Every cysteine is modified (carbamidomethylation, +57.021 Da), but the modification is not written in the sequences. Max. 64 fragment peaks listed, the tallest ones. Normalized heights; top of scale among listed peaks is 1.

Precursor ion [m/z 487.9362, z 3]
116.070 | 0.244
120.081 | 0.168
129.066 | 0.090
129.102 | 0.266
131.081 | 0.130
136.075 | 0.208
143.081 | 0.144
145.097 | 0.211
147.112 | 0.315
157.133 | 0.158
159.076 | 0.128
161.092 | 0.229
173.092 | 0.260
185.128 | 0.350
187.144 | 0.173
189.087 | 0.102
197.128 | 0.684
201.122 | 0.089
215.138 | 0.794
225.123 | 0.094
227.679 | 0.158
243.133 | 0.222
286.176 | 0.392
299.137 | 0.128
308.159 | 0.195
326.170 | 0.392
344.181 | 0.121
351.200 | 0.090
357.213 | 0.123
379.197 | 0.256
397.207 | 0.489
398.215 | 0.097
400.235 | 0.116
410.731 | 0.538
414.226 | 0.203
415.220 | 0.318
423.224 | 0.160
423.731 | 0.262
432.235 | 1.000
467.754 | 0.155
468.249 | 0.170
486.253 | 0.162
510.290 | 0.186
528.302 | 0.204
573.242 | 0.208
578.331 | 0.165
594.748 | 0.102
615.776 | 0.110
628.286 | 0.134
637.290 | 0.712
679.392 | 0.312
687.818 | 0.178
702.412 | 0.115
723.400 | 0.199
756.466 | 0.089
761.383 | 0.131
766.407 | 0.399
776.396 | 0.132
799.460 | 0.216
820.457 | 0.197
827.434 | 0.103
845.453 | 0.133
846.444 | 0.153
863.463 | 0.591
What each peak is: 129.102 [y1-H2O], 145.097 [int(TA-CO)], 147.112 [y1], 157.133 [int(AL-CO)], 161.092 [int(ST-CO)], 173.092 [int(TA)], 185.128 [int(AL)], 189.087 [int(ST)], 215.138 [a2], 225.123 [b2-H2O], 243.133 [b2], 286.176 [int(ITA)], 326.170 [b3-H2O], 344.181 [b3], 357.213 [int(TALA)], 397.207 [b4-H2O], 400.235 [y7-CH4SO^2+], 415.220 [b4], 432.235 [y7^2+], 467.754 [y8^2+], 510.290 [b5-H2O], 528.302 [b5], 578.331 [y4], 702.412 [y6-CH4SO], 766.407 [y6], 799.460 [y7-CH4SO], 845.453 [y7-H2O], 846.444 [y7-NH3], 863.463 [y7]
Candidates, best first:
* EITALAPSTM[Oxidation]K[Carbamyl]IK - 85%
* EITALAPSTM[Oxidation]KIK[Carbamyl] - 5%
Same sequence; the site is what is uncertain.
Modified residues: oxidation on M10 and carbamylation on K11
Formula: C63H112N16O21S
Calculated mass: 1460.7909 Da
Mass error: -2.8 ppm
Bond coverage: 8 of 12
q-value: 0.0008
Neutral mass: 1460.787 Da
Order not fixed by the main ion series: E1-I2, S8-T9, M10-I12

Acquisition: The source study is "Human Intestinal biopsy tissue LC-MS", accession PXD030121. Sample from Homo sapiens. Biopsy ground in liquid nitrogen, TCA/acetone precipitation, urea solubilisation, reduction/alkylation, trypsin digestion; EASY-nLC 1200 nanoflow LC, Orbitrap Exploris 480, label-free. Recorded for this sample: material: colon biopsy tissue; clinical group: severe ulcerative colitis; treatment: none (no infliximab history). The digest was prepared with trypsin. Instrument and fragmentation method: Orbitrap Exploris 480, HCD.